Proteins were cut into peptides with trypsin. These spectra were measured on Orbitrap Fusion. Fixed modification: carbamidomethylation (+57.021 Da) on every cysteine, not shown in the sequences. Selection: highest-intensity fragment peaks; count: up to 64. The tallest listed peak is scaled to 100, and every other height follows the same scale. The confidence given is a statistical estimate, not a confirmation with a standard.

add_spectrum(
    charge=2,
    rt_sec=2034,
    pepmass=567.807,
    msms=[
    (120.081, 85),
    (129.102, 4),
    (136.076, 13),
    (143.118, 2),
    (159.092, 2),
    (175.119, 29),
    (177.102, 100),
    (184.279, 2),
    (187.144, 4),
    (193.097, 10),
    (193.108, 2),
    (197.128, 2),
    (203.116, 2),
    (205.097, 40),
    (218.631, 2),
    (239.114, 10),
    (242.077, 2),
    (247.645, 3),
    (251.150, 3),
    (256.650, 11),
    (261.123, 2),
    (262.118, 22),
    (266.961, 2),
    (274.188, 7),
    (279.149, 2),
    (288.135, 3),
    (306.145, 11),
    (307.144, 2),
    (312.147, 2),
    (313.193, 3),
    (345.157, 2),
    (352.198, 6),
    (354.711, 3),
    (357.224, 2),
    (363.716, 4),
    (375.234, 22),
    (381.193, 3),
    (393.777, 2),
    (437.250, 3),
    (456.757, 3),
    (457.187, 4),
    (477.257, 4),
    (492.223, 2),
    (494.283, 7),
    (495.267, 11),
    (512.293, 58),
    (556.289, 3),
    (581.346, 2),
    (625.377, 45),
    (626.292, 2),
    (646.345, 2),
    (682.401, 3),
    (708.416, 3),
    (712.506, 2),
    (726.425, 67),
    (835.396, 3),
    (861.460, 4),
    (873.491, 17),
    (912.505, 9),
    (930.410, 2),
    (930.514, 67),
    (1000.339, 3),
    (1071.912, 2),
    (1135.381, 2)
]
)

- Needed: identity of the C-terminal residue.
  Arginine, symbol R.

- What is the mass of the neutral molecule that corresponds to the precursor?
  Applying (m/z − 1.00728) × 2 yields 1133.599 Da.

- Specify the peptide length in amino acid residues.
  Its length is 10 residues.

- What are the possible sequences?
  GFGFTIHTVR, 0.99

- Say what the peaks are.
  175.119 (y1) | 274.188 (y2) | 375.234 (y3) | 512.293 (y4) | 625.377 (y5) | 313.193 (y5 2+) | 726.425 (y6) | 363.716 (y6 2+) | 873.491 (y7) | 437.250 (y7 2+) | 930.514 (y8) | 205.097 (b2) | 262.118 (b3) | 357.224 (y3-H2O) | 494.283 (y4-H2O) | 495.267 (y4-NH3) | 708.416 (y6-H2O) | 354.711 (y6-H2O 2+) | 912.505 (y8-H2O) | 456.757 (y8-H2O 2+) | 492.223 (b5-H2O) | 177.102 (a2) | 239.114 (internal-HT) | 251.150 (internal-IH) | 288.135 (internal-GFT-H2O) | 306.145 (internal-GFT) | 352.198 (internal-TIH) | 120.081 (immonium F)

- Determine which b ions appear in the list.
  b2 and b3.